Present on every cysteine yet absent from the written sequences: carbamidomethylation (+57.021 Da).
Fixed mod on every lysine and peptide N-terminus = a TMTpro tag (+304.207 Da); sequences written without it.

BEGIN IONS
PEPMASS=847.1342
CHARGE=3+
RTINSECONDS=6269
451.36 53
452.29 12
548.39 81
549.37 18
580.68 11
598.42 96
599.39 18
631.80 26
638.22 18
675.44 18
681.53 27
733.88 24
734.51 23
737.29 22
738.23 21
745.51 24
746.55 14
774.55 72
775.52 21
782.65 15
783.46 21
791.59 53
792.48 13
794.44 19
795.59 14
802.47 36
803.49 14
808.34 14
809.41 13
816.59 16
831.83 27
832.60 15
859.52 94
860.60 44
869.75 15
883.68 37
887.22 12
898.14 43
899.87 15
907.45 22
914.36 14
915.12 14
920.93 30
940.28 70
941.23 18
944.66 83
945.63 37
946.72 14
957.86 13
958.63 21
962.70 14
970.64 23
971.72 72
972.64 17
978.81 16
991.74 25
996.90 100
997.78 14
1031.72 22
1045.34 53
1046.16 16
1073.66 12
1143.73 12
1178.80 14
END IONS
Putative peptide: SLGLVGLSFCGADVGGFFK
Probability: 0.99
Mods: only the fixed ones; Molecular formula: C105[13C]14H185N23[15N]4O31S; Share of listed intensity explained: 56%; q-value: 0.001; Source protein: Neutral alpha-glucosidase AB (GANAB, Q14697); Position in protein: 635-653; Protein's organism: Homo sapiens; Termini: one end was not made by the enzyme; Order not shown by the fragments: S1-L4, G6-L7, C10-A12
Matched peaks: 451.36 y1; 598.42 y2; 745.51 y3; 802.47 y4; 859.52 y5; 958.63 y6; 1073.66 y7; 681.53 y10^2; 883.68 y14^2; 675.44 b4; 774.55 b5; 944.66 b7; 1031.72 b8; 1178.80 b9; 733.88 b12^2; 791.59 b13^2; 869.75 b15^2; 898.14 b16^2; 971.72 b17^2; 1045.34 b18^2; 782.65 b13-H2O^2; 962.70 b17-H2O^2; 452.29 y1 13C; 599.39 y2 13C; 746.55 y3 13C; 775.52 b5 13C; 803.49 y4 13C; 860.60 y5 13C; 945.63 b7 13C

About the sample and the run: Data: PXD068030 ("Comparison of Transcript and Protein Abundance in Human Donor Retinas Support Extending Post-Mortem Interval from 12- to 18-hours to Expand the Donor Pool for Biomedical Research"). Sample source (organism): Homo sapiens. The sample: material: retina (macular punch inferior to fovea); mixed in multiplex: post-mortem interval 12 h and 18 h, 7 donors; fraction: high pH fraction 40% acetonitrile. Cleaved with trypsin. Peptides were fragmented with CID and the spectra were recorded on Orbitrap Eclipse. MS2 resolution: low (0.5 m/z tolerance).